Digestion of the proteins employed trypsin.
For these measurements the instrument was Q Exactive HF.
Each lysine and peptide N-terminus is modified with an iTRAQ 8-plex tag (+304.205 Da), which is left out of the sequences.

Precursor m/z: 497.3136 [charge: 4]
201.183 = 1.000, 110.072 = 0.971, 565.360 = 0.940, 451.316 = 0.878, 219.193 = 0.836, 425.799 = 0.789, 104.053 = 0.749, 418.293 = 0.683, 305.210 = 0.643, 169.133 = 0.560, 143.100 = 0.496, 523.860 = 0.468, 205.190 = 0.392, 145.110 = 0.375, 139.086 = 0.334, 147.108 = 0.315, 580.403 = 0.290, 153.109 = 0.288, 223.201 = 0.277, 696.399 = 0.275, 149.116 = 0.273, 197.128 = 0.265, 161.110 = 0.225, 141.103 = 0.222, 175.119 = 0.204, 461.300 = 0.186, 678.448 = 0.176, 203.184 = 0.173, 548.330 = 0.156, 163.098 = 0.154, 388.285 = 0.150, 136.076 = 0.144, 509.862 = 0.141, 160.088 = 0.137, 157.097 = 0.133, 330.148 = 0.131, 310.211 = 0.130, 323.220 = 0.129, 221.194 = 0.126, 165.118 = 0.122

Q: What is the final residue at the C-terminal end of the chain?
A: It is lysine (K).

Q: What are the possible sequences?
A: IKPVLMMNK (prob. 99%)

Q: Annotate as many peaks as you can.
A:
565.360  y2
451.316  y1
425.799  b2^2+
104.053  imm. M
418.293  b1
305.210  whole tag
523.860  b4^2+
580.403  b5^2+
696.399  y3
548.330  y2-NH3
310.211  internal PVL

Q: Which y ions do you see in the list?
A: y1, y2 and y3.

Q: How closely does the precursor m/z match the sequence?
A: theoretical_mz=497.3147; error=-2.3 ppm.

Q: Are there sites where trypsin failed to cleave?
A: It has none.